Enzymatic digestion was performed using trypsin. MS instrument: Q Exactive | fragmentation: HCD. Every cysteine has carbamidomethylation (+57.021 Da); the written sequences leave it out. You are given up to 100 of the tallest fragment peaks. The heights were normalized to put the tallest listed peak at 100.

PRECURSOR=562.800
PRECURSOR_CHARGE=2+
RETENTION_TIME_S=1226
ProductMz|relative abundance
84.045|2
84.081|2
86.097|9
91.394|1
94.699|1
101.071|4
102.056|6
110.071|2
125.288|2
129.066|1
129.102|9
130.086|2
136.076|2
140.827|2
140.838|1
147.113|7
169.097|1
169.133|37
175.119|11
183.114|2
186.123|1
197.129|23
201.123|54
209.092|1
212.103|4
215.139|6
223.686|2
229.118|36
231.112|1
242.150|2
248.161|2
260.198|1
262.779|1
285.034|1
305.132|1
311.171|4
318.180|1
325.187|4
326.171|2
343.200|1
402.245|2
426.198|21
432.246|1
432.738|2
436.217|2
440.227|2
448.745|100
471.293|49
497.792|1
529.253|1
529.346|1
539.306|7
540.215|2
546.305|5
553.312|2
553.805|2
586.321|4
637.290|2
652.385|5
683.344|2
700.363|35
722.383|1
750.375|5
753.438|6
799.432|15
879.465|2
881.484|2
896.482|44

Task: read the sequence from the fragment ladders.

The precursor at m/z 562.800 with charge 2+ has a neutral mass of 1123.585 Da.

y series, reading in from the C-terminus, initial value water plus a proton (19.018):
y1 147.113: +128.095 = K
y2 260.198: +113.085 = L/I
y4 471.293: +211.095 = a mass that would fit N + P
y5 586.321: +115.028 = D
y6 700.363: +114.042 = N
y7 799.432: +99.069 = V
y8 896.482: +97.050 = P
Last y ion to MH+: 228.11 = a mass that would fit D + L/I, or E + V, or M + P

b series from the N-terminal end, starting value H+ (1.007):
b2 229.118: +228.111 = a mass that would fit D + L/I, or E + V, or M + P
b3 326.171: +97.053 = P

Combined: (228.111 Da)PVND(211.095 Da)LK. These steps give only the mass of each gap. Leu and Ile weigh the same, so both are written L.

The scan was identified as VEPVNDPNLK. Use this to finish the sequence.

- VE: calculated 228.111, observed 228.111
- PN: calculated 211.096, observed 211.095
Whole peptide: calculated 1123.587 Da, measured 1123.585.

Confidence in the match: 0.99
Annotated peaks:
147.113	y1
260.198	y2
471.293	y4
586.321	y5
700.363	y6
799.432	y7
896.482	y8
448.745	y8++
229.118	b2
326.171	b3
129.102	y1-H2O
130.086	y1-NH3
879.465	y8-NH3
637.290	b6-NH3
201.123	a2
169.133	internal-PV-CO
197.129	internal-PV
212.103	internal-PN
311.171	internal-PVN
325.187	internal-PNL
426.198	internal-PVND
84.045	immonium E-H2O
84.081	immonium K-NH3
86.097	immonium L/I
102.056	immonium E